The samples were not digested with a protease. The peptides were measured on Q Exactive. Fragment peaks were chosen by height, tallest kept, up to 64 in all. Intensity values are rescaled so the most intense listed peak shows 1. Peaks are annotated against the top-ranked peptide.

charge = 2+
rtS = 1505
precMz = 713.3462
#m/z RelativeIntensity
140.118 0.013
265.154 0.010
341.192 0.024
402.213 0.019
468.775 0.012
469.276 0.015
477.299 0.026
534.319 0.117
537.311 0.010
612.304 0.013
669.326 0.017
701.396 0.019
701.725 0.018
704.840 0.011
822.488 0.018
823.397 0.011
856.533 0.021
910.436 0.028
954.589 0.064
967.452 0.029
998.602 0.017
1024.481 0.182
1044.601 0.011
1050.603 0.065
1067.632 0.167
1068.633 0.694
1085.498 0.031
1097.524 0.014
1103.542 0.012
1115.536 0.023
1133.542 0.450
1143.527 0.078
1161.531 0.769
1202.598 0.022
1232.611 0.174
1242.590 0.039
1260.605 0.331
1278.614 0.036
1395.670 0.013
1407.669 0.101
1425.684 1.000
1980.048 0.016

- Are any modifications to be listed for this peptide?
  No, none to report.

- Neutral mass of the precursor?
  1424.678 Da = 2 × (m/z − 1.00728).

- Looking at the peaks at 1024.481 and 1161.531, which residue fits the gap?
  Peak-to-peak difference 137.050; matches histidine (H), residue mass 137.059.

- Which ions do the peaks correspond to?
  y2 265.154, y3 402.213, y12 1085.498, b3 341.192, b6 612.304, b7 669.326, b9 823.397, b10 910.436, b11 967.452, b12 1024.481, b13 1161.531, b14 1260.605, b13-H2O 1143.527, b14-H2O 1242.590, a13 1133.542, a14 1232.611, precursor-NH3^2+ 704.840, precursor 1425.684

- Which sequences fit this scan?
  SPRPSSGPGSGGHVF
Chance of being right: 0.99